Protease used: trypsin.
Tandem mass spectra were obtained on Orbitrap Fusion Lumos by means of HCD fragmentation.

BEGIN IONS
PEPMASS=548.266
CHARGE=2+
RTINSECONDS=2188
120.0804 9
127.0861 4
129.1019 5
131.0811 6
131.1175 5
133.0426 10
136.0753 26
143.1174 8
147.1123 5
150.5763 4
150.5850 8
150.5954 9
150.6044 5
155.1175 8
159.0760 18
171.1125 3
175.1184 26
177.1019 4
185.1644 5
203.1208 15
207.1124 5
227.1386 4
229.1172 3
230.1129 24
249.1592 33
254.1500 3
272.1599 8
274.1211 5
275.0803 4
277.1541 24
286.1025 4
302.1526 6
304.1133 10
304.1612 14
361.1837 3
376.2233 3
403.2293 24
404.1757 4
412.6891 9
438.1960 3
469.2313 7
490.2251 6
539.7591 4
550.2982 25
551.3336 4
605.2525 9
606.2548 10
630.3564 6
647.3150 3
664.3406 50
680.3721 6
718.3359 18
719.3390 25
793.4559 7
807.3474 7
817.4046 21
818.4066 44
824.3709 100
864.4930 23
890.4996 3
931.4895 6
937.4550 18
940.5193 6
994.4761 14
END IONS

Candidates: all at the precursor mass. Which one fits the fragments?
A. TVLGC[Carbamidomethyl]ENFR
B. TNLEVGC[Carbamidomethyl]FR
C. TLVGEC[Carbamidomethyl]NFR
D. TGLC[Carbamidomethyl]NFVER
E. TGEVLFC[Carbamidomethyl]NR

D.

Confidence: firm, 99%
Fragment annotation: 175.1184 [y1] | 304.1612 [y2] | 403.2293 [y3] | 550.2982 [y4] | 664.3406 [y5] | 824.3709 [y6] | 412.6891 [y6^2+] | 937.4550 [y7] | 469.2313 [y7^2+] | 994.4761 [y8] | 159.0760 [b2] | 272.1599 [b3] | 647.3150 [y5-NH3] | 807.3474 [y6-NH3] | 404.1757 [y6-NH3^2+] | 254.1500 [b3-H2O] | 131.0811 [a2] | 143.1174 [int. GL-CO] | 171.1125 [int. GL] | 229.1172 [int. VE] | 274.1211 [int. LC[Carbamidomethyl]] | 275.0803 [int. C[Carbamidomethyl]N] | 361.1837 [int. NFV] | 490.2251 [int. NFVE] | 120.0804 [imm(F)] | 133.0426 [imm(C(cam))]